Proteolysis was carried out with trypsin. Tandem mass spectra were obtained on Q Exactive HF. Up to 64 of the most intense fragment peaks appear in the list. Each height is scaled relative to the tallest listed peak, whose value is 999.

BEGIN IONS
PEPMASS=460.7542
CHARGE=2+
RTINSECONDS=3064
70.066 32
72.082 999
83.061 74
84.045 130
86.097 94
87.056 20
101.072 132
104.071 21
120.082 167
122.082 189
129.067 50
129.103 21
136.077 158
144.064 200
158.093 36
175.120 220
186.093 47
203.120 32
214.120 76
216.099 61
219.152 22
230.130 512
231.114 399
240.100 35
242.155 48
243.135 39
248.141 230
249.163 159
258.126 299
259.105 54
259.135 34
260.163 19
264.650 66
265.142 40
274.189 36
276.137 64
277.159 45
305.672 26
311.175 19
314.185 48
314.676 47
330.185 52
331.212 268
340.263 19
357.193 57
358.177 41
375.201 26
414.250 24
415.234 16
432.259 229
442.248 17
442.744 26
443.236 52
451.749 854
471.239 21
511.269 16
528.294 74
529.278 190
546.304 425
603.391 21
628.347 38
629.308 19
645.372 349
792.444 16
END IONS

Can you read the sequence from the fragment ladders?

Precursor m/z = 460.7542, charge = 2+, neutral mass = 919.494 Da.

Stepping through the y ions from the C-terminus, beginning from water plus a proton (19.018):
y1 175.120: +156.102 = R
y2 274.189: +99.069 = V
y3 331.212: +57.023 = G
y4 432.259: +101.047 = T
y5 546.304: +114.045 = N
y6 645.372: +99.068 = V
y7 792.444: +147.072 = F
Gap between the last y ion and the whole peptide (MH+): 128.06 = Q

Reading the b ions from the N-terminus, with a proton (1.007) as the start:
b2 276.137: +275.130 = a gap that may be F + Q, or K + M(+15.99) (this step gives no order)
b3 375.201: +99.064 = V

Match: QFVNTGVR, calculated mass 919.488 Da.

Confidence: secure, 99%
Fragment ions: immonium V 72.082 | immonium Q-NH3 84.045 | immonium N 87.056 | a1 101.072 | immonium F 120.082 | y1-NH3 158.093 | y1 175.120 | internal-VN 214.120 | internal-NT 216.099 | a2 248.141 | b2-H2O 258.126 | y5-H2O 2+ 264.650 | y5-NH3 2+ 265.142 | y2 274.189 | b2 276.137 | y3-NH3 314.185 | y6-NH3 2+ 314.676 | y3 331.212 | b3-H2O 357.193 | b3-NH3 358.177 | b3 375.201 | y4-H2O 414.250 | y4-NH3 415.234 | y4 432.259 | prec-H2O 2+ 451.749 | b4-H2O 471.239 | y5-H2O 528.294 | y5-NH3 529.278 | y5 546.304 | y6-NH3 628.347 | b6-H2O 629.308 | y6 645.372 | y7 792.444